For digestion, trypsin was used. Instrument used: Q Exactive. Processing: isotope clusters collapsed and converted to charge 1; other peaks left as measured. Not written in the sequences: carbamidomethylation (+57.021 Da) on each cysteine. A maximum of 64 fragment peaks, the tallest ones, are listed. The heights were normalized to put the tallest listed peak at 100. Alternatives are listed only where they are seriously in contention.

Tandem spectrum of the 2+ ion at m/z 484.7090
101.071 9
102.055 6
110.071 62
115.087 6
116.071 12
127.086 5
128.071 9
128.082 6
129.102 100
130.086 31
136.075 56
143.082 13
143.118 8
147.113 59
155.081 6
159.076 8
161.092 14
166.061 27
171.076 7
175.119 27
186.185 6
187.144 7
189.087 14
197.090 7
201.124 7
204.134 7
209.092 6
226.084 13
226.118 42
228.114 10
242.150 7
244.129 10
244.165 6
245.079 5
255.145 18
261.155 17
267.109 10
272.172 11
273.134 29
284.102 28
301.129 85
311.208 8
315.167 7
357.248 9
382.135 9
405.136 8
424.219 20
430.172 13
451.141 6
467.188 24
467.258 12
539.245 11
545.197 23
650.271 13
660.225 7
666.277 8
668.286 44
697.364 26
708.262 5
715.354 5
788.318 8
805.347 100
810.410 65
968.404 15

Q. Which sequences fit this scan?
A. YHEDYNK [firm]

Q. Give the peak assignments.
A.
  102.055 E immonium
  110.071 H immonium
  129.102 y1-H2O
  130.086 y1-NH3
  136.075 Y immonium
  147.113 y1
  244.129 y2-NH3
  245.079 internal ED
  261.155 y2
  267.109 internal HE
  273.134 a2
  301.129 b2
  382.135 internal HED
  424.219 y3
  430.172 b3
  539.245 y4
  545.197 b4
  650.271 y5-H2O
  668.286 y5
  708.262 b5
  788.318 y6-NH3
  805.347 y6
  968.404 prec

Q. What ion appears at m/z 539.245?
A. m/z 539.245 is assigned as y4, that is, the last 4 residues (DYNK), charge 1+.